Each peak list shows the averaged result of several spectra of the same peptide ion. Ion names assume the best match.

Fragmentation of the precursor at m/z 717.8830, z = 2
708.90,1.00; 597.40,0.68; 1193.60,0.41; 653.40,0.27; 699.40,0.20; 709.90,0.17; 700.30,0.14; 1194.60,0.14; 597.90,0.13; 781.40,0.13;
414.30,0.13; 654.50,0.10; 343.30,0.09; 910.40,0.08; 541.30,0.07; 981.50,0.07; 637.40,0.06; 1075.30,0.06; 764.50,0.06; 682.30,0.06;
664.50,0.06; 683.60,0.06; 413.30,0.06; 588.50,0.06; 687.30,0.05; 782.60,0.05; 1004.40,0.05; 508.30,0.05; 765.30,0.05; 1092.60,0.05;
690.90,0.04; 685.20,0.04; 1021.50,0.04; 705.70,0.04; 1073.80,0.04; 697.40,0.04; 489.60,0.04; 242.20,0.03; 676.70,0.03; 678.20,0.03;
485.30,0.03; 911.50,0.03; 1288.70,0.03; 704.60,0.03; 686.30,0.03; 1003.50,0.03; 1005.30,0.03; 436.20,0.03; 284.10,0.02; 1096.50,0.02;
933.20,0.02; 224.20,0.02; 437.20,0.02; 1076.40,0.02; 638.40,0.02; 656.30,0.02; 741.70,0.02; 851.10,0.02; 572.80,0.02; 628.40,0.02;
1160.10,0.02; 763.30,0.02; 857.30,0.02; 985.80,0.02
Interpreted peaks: 343.30 y3+ +PVK; 414.30 y4+ +A; 485.30 y5+ +A; 653.40 y7+ +PA; 781.40 y8+ +Q; 910.40 y9+ +E; 981.50 y10+ +A; 1096.50 y11+ +D; 1193.60 y12+ +P; 597.40 y12++; 242.20 b2+ +QL; 1021.50 b10+; 1092.60 b11+ +A; 224.20 b2-H2O+; 436.20 b4-H2O+; 508.30 b5-NH3+; 637.40 b6-NH3+; 1003.50 b10-H2O+; 1004.40 b10-NH3+; 708.90 precursor-H2O++; 638.40 b6-NH3+ M+1; 654.50 y7+ M+1; 782.60 y8+ M+1; 911.50 y9+ M+1; 1005.30 b10-NH3+ M+1; 1194.60 y12+ M+1
Matches: {"QLPDAEQPAAAPVK": "99%"}
Modified residues: none; Formula: C63H103N17O21; Bonds covered: 9 of 13; Species: Schizosaccharomyces pombe; Residues whose order the peaks leave open: Q1-L2, P8-A9, P12-K14

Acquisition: The material is from Schizosaccharomyces pombe. Fragmentation by CID. Fragment masses are of low resolution, good to about 0.5 m/z.